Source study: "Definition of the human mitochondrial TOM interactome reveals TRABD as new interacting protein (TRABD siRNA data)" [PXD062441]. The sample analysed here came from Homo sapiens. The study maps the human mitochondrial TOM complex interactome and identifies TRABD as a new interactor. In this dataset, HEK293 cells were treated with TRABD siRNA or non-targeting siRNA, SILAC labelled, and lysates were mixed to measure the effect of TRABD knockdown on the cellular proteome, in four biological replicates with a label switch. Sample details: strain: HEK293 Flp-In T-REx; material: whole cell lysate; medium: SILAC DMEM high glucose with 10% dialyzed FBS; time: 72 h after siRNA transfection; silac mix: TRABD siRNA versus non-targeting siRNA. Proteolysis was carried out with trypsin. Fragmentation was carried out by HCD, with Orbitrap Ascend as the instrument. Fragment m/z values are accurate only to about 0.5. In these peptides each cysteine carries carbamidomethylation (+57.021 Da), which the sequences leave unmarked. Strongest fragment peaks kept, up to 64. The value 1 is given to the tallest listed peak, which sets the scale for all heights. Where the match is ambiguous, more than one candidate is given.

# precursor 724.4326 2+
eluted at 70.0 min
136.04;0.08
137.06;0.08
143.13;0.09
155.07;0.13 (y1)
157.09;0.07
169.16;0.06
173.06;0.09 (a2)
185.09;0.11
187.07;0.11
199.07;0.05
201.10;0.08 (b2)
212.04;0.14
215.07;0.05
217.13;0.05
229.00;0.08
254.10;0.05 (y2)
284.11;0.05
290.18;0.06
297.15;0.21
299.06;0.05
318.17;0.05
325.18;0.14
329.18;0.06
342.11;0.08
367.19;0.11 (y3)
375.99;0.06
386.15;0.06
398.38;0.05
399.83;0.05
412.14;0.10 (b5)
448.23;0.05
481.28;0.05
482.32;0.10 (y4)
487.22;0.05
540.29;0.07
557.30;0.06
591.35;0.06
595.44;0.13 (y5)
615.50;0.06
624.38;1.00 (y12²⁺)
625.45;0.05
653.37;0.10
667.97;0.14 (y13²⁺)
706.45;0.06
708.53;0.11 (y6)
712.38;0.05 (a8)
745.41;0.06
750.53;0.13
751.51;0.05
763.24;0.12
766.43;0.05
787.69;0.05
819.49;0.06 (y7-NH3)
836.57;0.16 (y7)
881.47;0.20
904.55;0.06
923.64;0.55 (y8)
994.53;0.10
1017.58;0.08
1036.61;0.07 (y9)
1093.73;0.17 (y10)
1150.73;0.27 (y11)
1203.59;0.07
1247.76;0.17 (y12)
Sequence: ISPGGISQILDLVK(+8.01) (99%)
Modified residues: a heavy SILAC label on K14
Theoretical neutral mass: 1446.8537 Da
Backbone bonds with an ion: 13 of 13
Protein match: DNA primase large subunit (PRIM2, P49643)
Location: 403-416
Species: Homo sapiens
Neutral mass: 1446.851 Da
Residues whose order the peaks leave open: none